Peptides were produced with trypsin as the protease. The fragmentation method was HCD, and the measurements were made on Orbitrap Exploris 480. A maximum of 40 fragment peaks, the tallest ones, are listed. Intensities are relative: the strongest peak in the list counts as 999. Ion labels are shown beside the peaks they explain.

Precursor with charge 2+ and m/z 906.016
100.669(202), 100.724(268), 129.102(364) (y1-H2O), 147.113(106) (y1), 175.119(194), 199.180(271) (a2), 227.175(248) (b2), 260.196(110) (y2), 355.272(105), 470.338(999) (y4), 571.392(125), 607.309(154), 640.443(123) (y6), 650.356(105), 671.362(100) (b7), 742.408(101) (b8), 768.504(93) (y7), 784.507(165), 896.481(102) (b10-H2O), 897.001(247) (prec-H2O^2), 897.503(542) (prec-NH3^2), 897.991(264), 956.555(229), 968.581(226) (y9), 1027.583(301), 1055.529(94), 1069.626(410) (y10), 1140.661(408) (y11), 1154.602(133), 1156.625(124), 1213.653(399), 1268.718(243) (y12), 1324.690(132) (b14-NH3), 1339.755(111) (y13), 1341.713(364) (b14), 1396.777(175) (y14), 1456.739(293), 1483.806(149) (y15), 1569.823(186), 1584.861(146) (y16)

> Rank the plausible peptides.
ILTSGAQATAEQGIPLLK
Estimated confidence: high, 99%
Other contenders: nothing close
Looks chimeric with: KLLDQGEAGDNVGLLLR/2 at m/z 906.01, with y1 175.119, b3 355.272, y5 571.392, y7 784.507, y9 956.555, y10 1027.583, y11 1156.625, y12 1213.653, y14 1456.739, y15 1569.823